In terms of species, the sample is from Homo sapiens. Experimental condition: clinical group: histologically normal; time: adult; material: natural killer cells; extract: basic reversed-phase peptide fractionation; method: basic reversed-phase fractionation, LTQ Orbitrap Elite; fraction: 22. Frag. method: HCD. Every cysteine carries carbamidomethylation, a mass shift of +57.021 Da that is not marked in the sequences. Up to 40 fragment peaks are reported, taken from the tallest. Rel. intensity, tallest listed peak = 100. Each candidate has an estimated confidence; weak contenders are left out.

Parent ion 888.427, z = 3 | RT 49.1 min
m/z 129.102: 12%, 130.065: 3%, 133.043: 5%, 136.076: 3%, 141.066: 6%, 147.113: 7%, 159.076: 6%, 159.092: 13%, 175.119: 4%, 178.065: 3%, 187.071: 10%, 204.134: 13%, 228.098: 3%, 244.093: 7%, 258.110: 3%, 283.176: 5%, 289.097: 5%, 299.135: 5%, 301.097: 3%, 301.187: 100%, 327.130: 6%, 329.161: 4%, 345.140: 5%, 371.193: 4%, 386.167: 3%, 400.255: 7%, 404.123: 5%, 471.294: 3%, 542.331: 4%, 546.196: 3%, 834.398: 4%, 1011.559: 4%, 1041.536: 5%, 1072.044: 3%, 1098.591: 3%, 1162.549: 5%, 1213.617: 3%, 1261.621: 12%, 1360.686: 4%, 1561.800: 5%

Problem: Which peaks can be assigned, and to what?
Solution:
  147.113 y1
  204.134 y2
  301.187 y3
  400.255 y4
  471.294 y5
  542.331 y6
  1011.559 y10
  1098.591 y11
  1213.617 y12
  1561.800 y15
  187.071 b2
  244.093 b3
  345.140 b4
  129.102 y1-H2O
  283.176 y3-H2O
  327.130 b4-H2O
  159.076 a2
  258.110 int(DAA)
  289.097 int(CQ)
  329.161 int(WAA)
  371.193 int(DAAI)
  386.167 int(QDAA)
  404.123 int(CQD)
  133.043 imm. C(cam)
  136.076 imm. Y
  159.092 imm. W

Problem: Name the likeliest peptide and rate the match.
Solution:
  ADGTCQDAAIVGYKDSPSVWAAVPGK	confident, 99%

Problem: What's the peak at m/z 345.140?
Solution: Assignment for m/z 345.140: b4, i.e. the first 4 residues (ADGT), charge 1+.

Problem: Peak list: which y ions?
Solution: y1, y2, y3, y4, y5, y6, y10, y11, y12 and y15.

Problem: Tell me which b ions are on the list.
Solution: b2, b3 and b4.